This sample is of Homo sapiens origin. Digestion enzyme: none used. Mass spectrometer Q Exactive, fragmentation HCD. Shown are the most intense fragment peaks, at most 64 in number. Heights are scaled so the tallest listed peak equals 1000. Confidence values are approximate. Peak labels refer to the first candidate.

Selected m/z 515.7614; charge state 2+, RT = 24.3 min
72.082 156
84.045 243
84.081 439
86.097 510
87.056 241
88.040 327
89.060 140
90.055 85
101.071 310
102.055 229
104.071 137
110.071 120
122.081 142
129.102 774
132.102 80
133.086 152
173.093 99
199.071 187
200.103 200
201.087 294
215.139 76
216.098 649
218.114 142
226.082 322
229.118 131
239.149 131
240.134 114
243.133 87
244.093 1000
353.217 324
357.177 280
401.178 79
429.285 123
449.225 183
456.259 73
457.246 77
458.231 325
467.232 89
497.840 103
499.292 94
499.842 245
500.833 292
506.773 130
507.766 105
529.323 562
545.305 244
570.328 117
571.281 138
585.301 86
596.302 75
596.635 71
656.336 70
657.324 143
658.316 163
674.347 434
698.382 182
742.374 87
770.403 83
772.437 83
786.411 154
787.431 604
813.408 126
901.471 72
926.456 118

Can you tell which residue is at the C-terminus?
Alanine, symbol A.

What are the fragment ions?
90.055 → y1 +A
218.114 → y2 +Q
545.305 → y5 +KQA
674.347 → y6 +E
787.431 → y7 +I
244.093 → b2 +NE
357.177 → b3 +I
742.374 → b6 +EKQ
813.408 → b7 +A
200.103 → y2-H2O
201.087 → y2-NH3
656.336 → y6-H2O
657.324 → y6-NH3
770.403 → y7-NH3
226.082 → b2-H2O
596.302 → b5-H2O
87.056 → a1
216.098 → a2
456.259 → int KQAQ
499.292 → int IEKQ
84.045 → immonium E-H2O
84.081 → immonium K-NH3
86.097 → immonium L/I
101.071 → immonium Q
102.055 → immonium E

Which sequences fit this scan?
{"NEIEKQAQA": "almost certain"}

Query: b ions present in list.
b2, b3, b6 and b7.